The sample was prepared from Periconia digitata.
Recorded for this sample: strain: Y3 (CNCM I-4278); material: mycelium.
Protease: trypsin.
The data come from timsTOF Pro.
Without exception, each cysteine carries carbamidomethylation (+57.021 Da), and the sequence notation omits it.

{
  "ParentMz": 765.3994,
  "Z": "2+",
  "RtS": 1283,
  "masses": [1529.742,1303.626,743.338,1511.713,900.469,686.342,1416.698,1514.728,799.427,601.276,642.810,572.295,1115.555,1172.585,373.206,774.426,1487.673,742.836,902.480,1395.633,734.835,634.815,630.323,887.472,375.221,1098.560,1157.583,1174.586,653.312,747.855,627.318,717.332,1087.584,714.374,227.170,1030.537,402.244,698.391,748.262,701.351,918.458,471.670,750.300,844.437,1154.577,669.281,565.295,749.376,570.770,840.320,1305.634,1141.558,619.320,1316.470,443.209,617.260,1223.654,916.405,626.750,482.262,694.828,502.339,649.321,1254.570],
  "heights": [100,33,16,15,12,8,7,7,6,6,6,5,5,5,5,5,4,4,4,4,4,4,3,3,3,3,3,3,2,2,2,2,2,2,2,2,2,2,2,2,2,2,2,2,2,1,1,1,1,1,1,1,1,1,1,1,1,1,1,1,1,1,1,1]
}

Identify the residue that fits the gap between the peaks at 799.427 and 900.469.
The residue mass of threonine (T) is 101.048, which matches the gap of 101.042.

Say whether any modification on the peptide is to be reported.
No, there is none to report.

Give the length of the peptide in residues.
A total of 14 residues.

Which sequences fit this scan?
LIMGSQTLNQAPEK
How sure: 99%

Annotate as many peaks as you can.
227.170: b2, 373.206: y3, 572.295: y5, 630.323: b6, 686.342: y6, 799.427: y7, 844.437: b8, 900.469: y8, 1115.555: y10, 1154.577: y11-18, 1157.583: b11, 1172.585: y11, 1303.626: y12, 1416.698: y13

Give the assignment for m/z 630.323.
Peak m/z 630.323 -> b6: the first 6 residues (LIMGSQ), charge 1+.

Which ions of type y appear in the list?
y3, y5, y6, y7, y8, y10, y11, y12 and y13.

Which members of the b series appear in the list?
b2, b6, b8 and b11.